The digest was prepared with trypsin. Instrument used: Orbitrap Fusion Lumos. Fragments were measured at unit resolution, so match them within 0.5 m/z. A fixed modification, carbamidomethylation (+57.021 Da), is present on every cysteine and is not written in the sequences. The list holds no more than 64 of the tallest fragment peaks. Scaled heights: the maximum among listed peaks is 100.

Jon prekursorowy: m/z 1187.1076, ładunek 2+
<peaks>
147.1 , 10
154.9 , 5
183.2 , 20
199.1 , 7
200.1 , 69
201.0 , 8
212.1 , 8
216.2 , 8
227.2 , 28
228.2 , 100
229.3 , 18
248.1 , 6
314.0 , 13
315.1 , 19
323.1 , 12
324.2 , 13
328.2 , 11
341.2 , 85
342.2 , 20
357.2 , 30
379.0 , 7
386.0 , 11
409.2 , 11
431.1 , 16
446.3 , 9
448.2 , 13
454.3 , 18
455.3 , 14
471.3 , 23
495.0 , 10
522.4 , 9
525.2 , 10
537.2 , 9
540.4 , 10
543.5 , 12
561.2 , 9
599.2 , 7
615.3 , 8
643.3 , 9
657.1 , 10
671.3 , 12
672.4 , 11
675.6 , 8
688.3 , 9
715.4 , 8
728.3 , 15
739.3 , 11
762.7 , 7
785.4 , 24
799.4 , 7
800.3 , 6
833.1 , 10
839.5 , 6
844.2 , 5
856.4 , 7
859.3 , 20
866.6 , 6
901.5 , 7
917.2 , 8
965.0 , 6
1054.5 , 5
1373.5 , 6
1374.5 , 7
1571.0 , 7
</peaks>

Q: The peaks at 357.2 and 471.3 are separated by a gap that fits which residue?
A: The observed gap, 114.1, agrees with the residue mass of asparagine (N), 114.0.

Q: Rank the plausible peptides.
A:
#1 NILITTNMVSSQNTANEANPLK 0.99

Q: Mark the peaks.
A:
m/z 228.2: b2
m/z 341.2: b3
m/z 200.1: a2
m/z 357.2: y3
m/z 785.4: y7
m/z 471.3: y4
m/z 454.3: b4
m/z 324.2: b3-NH3
m/z 671.3: y6
m/z 323.1: b3-H2O
m/z 147.1: y1
m/z 537.2: b5-H2O
m/z 901.5: b8
m/z 856.4: y8
m/z 839.5: y8-NH3
m/z 1373.5: y13
m/z 1054.5: y10-NH3